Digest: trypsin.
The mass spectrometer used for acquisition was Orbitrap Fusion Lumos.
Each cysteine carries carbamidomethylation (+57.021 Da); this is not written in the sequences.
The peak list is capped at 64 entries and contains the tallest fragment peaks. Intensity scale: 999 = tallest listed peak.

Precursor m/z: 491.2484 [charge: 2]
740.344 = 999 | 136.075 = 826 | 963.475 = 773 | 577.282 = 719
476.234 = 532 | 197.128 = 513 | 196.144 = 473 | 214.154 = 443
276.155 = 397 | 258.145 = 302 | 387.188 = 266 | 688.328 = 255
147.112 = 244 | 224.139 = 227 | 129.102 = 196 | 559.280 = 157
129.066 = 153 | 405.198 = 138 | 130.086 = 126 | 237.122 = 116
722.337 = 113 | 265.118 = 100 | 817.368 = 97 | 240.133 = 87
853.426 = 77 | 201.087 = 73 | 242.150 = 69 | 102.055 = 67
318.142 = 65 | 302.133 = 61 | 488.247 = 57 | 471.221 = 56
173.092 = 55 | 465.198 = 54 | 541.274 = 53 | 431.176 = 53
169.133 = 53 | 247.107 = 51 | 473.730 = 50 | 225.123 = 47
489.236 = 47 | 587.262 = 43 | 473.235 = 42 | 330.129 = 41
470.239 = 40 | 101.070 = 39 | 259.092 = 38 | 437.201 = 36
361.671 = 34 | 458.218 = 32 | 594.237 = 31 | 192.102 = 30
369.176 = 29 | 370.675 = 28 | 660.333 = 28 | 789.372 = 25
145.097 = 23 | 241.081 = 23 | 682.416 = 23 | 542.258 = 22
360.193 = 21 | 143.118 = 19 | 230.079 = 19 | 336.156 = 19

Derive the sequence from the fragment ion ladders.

At charge 2+, a precursor m/z of 491.2484 gives a neutral mass of 980.482 Da.

y series, C-terminal residue first, counted from water plus a proton (19.018):
y1 147.112: +128.094 = K
y2 276.155: +129.043 = E
y3 405.198: +129.043 = E
y4 476.234: +71.036 = A
y5 577.282: +101.048 = T
y6 740.344: +163.062 = Y
y7 853.426: +113.082 = L/I
Delta (MH+ - last y): 128.06 = Q

The peptide in the match is QIYTAEEK, at 980.481 Da by calculation. The masses do not tell L from I, so that choice is not read from the ladders.

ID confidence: 99%
Marked peaks: 147.112 is y1, 276.155 is y2, 405.198 is y3, 476.234 is y4, 577.282 is y5, 740.344 is y6, 370.675 is y6^2, 853.426 is y7, 242.150 is b2, 129.102 is y1-H2O, 130.086 is y1-NH3, 258.145 is y2-H2O, 387.188 is y3-H2O, 722.337 is y6-H2O, 361.671 is y6-H2O^2, 224.139 is b2-H2O, 225.123 is b2-NH3, 488.247 is b4-H2O, 489.236 is b4-NH3, 559.280 is b5-H2O, 688.328 is b6-H2O, 817.368 is b7-H2O, 101.070 is a1, 214.154 is a2, 145.097 is int. TA-CO, 173.092 is int. TA, 201.087 is int. AE, 237.122 is int. YT-CO, 241.081 is int. EE-H2O, 247.107 is int. YT-H2O, 259.092 is int. EE, 265.118 is int. YT, 302.133 is int. TAE, 318.142 is int. YTA-H2O, 330.129 is int. AEE, 336.156 is int. YTA, 431.176 is int. TAEE, 465.198 is int. YTAE, 102.055 is Imm-E, 136.075 is Imm-Y